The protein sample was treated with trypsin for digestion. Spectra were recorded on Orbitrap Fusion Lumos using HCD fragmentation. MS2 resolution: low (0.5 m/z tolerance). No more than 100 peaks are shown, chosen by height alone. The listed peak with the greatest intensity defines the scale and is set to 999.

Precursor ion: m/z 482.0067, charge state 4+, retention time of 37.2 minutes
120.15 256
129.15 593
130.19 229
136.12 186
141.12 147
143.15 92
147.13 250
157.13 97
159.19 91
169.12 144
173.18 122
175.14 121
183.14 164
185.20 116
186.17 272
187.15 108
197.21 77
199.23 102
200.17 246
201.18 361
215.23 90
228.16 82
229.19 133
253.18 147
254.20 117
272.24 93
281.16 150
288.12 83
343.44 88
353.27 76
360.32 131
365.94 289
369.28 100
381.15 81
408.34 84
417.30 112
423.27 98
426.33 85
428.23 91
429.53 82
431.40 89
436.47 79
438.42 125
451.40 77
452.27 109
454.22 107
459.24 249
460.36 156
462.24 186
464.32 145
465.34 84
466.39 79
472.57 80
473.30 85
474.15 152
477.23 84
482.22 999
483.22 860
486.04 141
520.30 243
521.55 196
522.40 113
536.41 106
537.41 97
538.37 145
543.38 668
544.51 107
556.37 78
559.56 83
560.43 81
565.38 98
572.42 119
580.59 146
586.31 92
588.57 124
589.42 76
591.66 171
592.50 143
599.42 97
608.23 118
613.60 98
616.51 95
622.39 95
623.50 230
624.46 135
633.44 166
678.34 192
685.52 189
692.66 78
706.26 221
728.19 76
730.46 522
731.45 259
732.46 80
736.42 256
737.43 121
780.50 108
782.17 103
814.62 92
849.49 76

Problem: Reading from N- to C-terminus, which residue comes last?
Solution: That is arginine (R).

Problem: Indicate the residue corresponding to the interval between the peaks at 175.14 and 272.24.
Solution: They sit 97.10 apart, and that matches proline (P) (residue mass 97.05).

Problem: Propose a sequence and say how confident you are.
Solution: ANIGDAHALGM(ox)KPLTFPR (0.99)

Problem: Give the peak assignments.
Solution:
y1+ 175.14
y2+ 272.24
y4+ 520.30
y5+ 633.44
y6+ 730.46
y6++ 365.94
y10++ 588.57
y12++ 692.66
y13++ 728.19
y15+++ 543.38
b2+ 186.17
immonium F 120.15
y6+ iso1 731.45

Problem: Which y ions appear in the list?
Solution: y1, y2, y4, y5, y6, y10, y12, y13 and y15.